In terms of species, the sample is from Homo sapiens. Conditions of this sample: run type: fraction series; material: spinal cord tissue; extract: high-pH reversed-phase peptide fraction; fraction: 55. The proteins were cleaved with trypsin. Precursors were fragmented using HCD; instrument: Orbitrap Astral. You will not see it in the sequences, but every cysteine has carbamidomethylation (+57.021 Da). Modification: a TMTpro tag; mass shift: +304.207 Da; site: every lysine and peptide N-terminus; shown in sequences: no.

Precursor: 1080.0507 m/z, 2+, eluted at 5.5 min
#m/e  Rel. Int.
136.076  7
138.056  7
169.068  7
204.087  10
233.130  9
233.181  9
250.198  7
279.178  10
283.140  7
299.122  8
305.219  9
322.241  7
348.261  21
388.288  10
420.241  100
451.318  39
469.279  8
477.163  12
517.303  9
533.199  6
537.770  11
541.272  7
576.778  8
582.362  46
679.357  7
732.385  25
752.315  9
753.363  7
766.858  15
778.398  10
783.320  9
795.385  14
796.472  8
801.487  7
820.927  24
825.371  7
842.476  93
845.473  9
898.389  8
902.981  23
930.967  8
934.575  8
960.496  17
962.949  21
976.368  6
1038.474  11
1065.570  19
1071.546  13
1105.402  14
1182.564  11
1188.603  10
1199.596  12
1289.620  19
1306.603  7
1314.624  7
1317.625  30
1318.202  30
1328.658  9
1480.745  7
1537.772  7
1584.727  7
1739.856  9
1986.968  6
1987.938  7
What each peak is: 136.076 immonium Y, 420.241 b1, 451.318 y1, 517.303 b2, 582.362 y2, 732.385 b4, 778.398 y10(2+), 842.476 y4, 845.473 b5, 960.496 b6, 1071.546 precursor-17(2+), 1182.564 y7-17, 1188.603 b8, 1199.596 y7, 1314.624 y8, 1317.625 b9, 1537.772 y10-18, 1739.856 y12
Likeliest peptide: DPSQIDNNEPYMK
How sure: 99%
Calculated monoisotopic mass: 2158.0862 Da; Mass error: +0.3 ppm; Matched intensity: 48%; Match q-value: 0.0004; Taxon: Homo sapiens; Neutral mass: 2158.087 Da